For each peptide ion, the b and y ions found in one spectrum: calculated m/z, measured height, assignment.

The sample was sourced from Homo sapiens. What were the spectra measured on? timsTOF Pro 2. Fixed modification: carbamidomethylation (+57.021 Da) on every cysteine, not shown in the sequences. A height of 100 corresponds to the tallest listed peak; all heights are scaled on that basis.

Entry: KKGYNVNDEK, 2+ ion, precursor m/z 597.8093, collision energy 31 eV
276.1554	94	y2
505.2253	100	y4
604.2937	92	y5
718.3366	89	y6
881.4000	100	y7
919.4632	21	b8
938.4214	87	y8
1048.5059	100	b9
1066.5164	47	y9

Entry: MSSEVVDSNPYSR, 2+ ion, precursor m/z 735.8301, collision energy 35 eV
522.2671	28	y4
534.2228	28	b5
636.3100	28	y5
723.3420	28	y6
838.3690	62	y7
1036.5059	28	y9
1165.5483	100	y10

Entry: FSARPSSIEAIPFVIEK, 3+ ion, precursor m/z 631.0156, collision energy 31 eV
366.7182	53	y6^2+
389.2395	36	y3
488.2484	62	b9^2+
732.4291	93	y6
751.9037	71	b14^2+
845.5131	36	y7
846.4468	14	b8
975.4894	14	b9
1045.5928	100	y9
1046.5265	53	b10
1159.6106	33	b11

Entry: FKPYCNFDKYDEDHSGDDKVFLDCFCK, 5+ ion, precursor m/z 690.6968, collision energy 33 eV
614.2425	85	y4
666.3098	88	y10^2+
696.3174	100	b5
729.2695	38	y5
795.8500	17	y13^2+
989.4219	77	y7

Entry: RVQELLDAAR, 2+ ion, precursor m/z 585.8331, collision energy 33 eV
317.1932	74	y3
513.2780	65	b4
545.3042	16	y5
626.3621	71	b5
658.3882	41	y6
739.4461	19	b6
787.4308	19	y7
854.4730	100	b7
915.4894	14	y8
925.5101	87	b8
996.5472	33	b9

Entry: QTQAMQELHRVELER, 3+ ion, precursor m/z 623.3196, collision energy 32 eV
401.2325	25	y6^2+
417.2456	42	y3
469.7620	43	y7^2+
526.3040	54	y8^2+
534.2505	37	b9^2+
590.8253	40	y9^2+
612.3011	14	b10^2+
645.3566	11	y5
654.8546	100	y10^2+
720.3748	52	y11^2+
755.8934	9	y12^2+
819.9227	87	y13^2+
847.4200	48	b14^2+
1051.6007	22	y8
1308.7019	9	y10

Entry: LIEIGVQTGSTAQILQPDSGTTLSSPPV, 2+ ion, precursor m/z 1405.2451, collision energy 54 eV
312.1918	67	y3
399.2238	41	y4
486.2558	43	y5
599.3399	35	y6
854.4982	62	b8
1157.5685	100	y12
1285.6271	43	y13
1398.7111	16	y14
1411.7792	19	b14
1524.8632	19	b15
1652.9218	19	b16

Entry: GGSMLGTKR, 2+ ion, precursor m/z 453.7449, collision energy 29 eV
303.2139	23	y2
333.1227	32	b4
404.2616	6	y3
461.2831	100	y4
574.3671	82	y5
705.4076	14	y6

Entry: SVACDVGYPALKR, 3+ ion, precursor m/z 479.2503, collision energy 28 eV
303.2139	23	y2
416.2980	33	y3
452.2742	18	y8^2+
487.3351	31	y4
584.3879	63	y5
589.8030	40	y10^2+
625.3215	7	y11^2+
747.4512	8	y6
804.4727	100	y7
903.5411	22	y8
1018.5680	27	y9
1178.5986	13	y10
1249.6357	8	y11

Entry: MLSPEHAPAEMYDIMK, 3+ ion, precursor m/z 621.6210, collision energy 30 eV
278.1533	29	y2
391.2374	53	y3
506.2643	50	y4
532.2475	34	b10^2+
653.3019	13	y11^2+
717.8232	100	y12^2+
766.3496	59	y13^2+
766.3552	41	b7
809.8657	84	y14^2+
929.4107	40	y7
1000.4478	11	y8
1097.5006	92	y9
1194.5282	46	b11